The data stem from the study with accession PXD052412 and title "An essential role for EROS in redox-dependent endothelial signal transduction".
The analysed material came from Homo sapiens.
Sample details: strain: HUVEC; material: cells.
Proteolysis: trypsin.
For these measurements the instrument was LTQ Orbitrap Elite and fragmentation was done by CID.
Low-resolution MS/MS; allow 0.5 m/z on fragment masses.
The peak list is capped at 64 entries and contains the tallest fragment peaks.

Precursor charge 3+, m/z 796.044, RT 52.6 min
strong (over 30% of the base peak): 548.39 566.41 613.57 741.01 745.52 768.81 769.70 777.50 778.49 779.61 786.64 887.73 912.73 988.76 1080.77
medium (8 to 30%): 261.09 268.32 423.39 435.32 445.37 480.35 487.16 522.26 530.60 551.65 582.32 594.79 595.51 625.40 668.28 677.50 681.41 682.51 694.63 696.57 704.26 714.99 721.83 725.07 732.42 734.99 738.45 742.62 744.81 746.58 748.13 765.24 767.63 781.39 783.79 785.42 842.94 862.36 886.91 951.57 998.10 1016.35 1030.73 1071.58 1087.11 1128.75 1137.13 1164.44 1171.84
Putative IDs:
1) INQEEQRPVQMM[Oxidation]YQEATFK - 75%
2) INQEEQRPVQM[Oxidation]MYQEATFK - 20%
Source protein: Serpin B9 (SERPINB9, P50453)
Location: 187-205
Observed mass: 2385.110 Da
Annotated peaks under the best match:
- y12^2, 744.81
- y16^2 or y8-NH3, 1016.35
- b11^2, 677.50
- y11^2, 696.57
- y14^2, 886.91
- y18^2, 1137.13
- y5, 595.51
- y15^2, 951.57
- y9, 1164.44